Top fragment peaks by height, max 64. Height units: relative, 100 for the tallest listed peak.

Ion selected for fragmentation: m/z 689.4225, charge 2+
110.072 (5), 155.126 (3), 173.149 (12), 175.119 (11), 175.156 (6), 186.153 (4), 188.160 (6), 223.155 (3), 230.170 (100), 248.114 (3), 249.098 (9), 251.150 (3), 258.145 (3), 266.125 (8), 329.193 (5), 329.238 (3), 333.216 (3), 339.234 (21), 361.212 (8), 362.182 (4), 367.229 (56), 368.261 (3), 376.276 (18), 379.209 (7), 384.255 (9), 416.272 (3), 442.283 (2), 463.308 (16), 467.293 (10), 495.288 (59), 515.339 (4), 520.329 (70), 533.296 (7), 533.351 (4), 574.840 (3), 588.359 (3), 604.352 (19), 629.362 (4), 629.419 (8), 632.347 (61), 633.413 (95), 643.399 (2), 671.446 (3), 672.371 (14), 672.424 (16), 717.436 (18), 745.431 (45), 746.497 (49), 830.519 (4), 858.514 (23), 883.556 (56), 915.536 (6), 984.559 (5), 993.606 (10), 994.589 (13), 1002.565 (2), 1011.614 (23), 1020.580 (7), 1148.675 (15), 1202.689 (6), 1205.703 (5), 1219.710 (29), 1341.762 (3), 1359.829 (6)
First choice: [TMT6plex]-HQHIIGSK[TMT6plex]
ID confidence: 99%
Runners-up: none close
Mods: a TMT 6/10/11-plex tag on the N-terminus and a TMT 6/10/11-plex tag on K8; Elemental formula: C56[13C]8H106N16[15N]2O15; Calculated monoisotopic mass: 1376.8294 Da; Explained intensity: 78%; Backbone bonds with an ion: 7 of 7; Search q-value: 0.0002; Neutral mass: 1376.830 Da; Order taken from the database: none
Fragment assignments: 230.170 -> whole tag; 633.413 -> y4; 520.329 -> y3; 632.347 -> b3; 495.288 -> b2; 367.229 -> b1; 883.556 -> y6; 746.497 -> y5; 745.431 -> b4; 858.514 -> b5; 1011.614 -> y7; 339.234 -> a1; 604.352 -> a3; 717.436 -> a4; 376.276 -> y1; 463.308 -> y2; 994.589 -> y7-17; 467.293 -> a2; 993.606 -> y7-18; 266.125 -> internal QH; 379.209 -> internal QHI; 915.536 -> b6; 110.072 -> H immonium; 984.559 -> b7-18; 830.519 -> a5; 223.155 -> internal HI-28; 251.150 -> internal HI; 258.145 -> internal IGS; 1002.565 -> b7; 442.283 -> y6^2

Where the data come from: Source species: Staphylococcus aureus. Sample conditions: tmt mix: ticagrelor doses and temperatures (2D thermal proteome profiling). The protease used was trypsin. Acquisition was done on Q Exactive.